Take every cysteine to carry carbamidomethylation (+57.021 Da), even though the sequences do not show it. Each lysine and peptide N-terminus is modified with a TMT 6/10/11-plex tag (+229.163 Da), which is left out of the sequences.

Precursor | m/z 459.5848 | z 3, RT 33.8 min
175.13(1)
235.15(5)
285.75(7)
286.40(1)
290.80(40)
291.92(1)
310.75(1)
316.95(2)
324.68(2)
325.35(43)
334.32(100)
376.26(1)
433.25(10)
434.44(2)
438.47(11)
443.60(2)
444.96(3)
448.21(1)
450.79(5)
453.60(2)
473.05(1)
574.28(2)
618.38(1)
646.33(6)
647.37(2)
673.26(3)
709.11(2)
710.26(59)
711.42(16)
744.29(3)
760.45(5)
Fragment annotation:
y2 433.25
y3++ 285.75
y4++ 334.32
b4 710.26
prec-H2O+++ 453.60
y2 M+1 434.44
b4 M+1 711.42
Proposed sequence: M[Oxidation]FADPHGK (high, 95%)
Chemical formula: C56[13C]8H99N13[15N]2O16S
Calculated mass: 1375.7324 Da
Precursor error: +0.1 ppm
Share of listed intensity explained: 57%
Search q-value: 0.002
Protein match: CLIP-associating protein 2 (CLASP2, O75122)
Taxon: Homo sapiens

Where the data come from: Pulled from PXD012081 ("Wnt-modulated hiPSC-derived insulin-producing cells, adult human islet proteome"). The sample was prepared from Homo sapiens. Recorded for this sample: run type: fraction series; material: hiPSC-derived pancreatic endocrine cells and adult pancreatic islets (mixed in TMT pool); extract: basic pH reversed-phase peptide fraction. The digestion used trypsin. Tandem mass spectra were obtained on Orbitrap Fusion by means of CID fragmentation. The fragment scans are low resolution (about ±0.5 m/z).